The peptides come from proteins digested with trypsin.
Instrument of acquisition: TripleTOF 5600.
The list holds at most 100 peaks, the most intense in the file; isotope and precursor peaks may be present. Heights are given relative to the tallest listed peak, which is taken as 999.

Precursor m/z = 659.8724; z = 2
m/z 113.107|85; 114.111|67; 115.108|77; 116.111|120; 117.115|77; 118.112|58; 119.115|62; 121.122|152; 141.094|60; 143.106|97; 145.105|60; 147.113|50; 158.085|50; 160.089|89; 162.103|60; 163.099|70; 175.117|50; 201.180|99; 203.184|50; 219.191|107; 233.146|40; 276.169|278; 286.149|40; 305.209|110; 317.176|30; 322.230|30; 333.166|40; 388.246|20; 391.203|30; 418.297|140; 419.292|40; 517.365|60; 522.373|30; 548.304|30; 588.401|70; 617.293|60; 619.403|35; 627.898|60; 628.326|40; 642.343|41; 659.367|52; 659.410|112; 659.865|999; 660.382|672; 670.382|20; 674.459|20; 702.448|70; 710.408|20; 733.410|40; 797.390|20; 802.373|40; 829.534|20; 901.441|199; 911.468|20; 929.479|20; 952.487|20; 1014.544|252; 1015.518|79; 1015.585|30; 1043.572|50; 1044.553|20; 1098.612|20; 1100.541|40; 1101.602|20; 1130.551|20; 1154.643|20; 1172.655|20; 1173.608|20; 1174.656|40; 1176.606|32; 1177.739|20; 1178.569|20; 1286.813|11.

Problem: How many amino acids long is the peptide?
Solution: Its length is 9 residues.

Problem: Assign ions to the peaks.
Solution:
175.117	y1+
276.169	y2+
391.203	y3+
617.293	y5+
802.373	y7+
901.441	y8+
418.297	b1+
517.365	b2+
588.401	b3+
702.448	b4+
1043.572	b7+
659.865	parent++
113.107	tag reporter
114.111	tag reporter
115.108	tag reporter
116.111	tag reporter
117.115	tag reporter
118.112	tag reporter
119.115	tag reporter
121.122	tag reporter

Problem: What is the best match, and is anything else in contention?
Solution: (+304.21)-IVANPEDTR
Probability: 90%

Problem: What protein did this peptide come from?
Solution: Small ribosomal subunit protein uS15m (MRPS15, P82914), residues 115 to 123.